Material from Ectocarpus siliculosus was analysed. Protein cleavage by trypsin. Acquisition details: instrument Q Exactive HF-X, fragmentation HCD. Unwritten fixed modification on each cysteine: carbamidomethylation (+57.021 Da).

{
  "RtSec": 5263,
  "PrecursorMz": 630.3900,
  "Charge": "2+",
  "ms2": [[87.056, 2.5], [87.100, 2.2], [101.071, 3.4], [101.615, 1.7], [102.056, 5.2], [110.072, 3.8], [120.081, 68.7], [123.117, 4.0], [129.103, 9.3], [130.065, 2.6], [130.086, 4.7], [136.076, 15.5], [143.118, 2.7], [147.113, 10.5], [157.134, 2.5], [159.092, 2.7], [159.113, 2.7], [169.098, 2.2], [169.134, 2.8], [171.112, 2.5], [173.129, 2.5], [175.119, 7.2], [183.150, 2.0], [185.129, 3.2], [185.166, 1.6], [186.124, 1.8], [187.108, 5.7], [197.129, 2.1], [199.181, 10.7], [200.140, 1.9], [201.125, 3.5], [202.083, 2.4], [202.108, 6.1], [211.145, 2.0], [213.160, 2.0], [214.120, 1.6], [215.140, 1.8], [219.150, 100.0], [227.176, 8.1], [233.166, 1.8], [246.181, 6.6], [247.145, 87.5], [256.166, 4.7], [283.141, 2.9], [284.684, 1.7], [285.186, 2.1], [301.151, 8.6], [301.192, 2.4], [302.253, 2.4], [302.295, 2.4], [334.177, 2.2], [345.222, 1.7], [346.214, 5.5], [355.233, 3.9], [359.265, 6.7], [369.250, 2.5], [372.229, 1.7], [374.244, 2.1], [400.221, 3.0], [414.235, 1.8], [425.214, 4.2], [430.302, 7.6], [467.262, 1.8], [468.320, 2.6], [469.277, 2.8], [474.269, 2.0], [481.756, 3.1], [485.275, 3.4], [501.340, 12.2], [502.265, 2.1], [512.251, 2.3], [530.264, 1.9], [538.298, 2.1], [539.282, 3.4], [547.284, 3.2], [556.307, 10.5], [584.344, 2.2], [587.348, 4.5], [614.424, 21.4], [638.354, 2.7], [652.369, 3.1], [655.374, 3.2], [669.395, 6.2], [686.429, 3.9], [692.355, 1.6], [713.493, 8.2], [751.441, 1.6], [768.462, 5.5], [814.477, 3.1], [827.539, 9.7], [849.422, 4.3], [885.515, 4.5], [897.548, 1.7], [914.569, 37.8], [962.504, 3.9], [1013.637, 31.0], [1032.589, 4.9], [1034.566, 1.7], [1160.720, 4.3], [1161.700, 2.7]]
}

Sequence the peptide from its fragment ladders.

Given a precursor m/z of 630.3900 and a charge of 2+, the neutral mass equals 1258.765 Da.

With water plus a proton (19.018) as the starting point, the y ladder from the C-terminus reads:
y1 147.113: +128.095 = K
y2 246.181: +99.068 = V
y3 359.265: +113.084 = L/I
y4 430.302: +71.037 = A
y5 501.340: +71.038 = A
y6 614.424: +113.084 = L/I
y7 713.493: +99.069 = V
y8 827.539: +114.046 = N
y9 914.569: +87.030 = S
y10 1013.637: +99.068 = V
Taking the last y ion from MH+ leaves 246.14 = a gap that may be F + V (this step gives no order)

Beginning at a proton (1.007), read the b ions from the N-terminus:
b2 247.145: +246.138 = a gap that may be F + V (this step gives no order)
b3 346.214: +99.069 = V
b5 547.284: +201.070 = a gap that may be N + S (this step gives no order)

Result: [246.138 Da]VSNVLAALVK, incomplete where a mass is shown. Each L may be isoleucine.

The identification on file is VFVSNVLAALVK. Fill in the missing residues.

VF accounts for the 246.138 gap (calc. 246.137).
The whole peptide comes to 1258.765 Da, against 1258.765 measured.

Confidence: 0.99
Fragment annotation:
147.113: y1 +K
246.181: y2 +V
359.265: y3 +L
430.302: y4 +A
501.340: y5 +A
614.424: y6 +L
713.493: y7 +V
827.539: y8 +N
914.569: y9 +S
1013.637: y10 +V
247.145: b2 +VF
346.214: b3 +V
547.284: b5 +SN
129.103: y1-H2O
130.086: y1-NH3
897.548: y9-NH3
530.264: b5-NH3
219.150: a2
157.134: int. LA-CO
159.113: int. VS-CO
169.098: int. VS-H2O
185.129: int. LA
185.166: int. VL-CO
186.124: int. NV-CO
187.108: int. VS
202.083: int. SN
213.160: int. VL
214.120: int. NV
256.166: int. LAA
283.141: int. VSN-H2O
301.151: int. VSN
334.177: int. FVS
355.233: int. VLAA
369.250: int. LAAL
400.221: int. VSNV
414.235: int. SNVL
87.056: imm. N
120.081: imm. F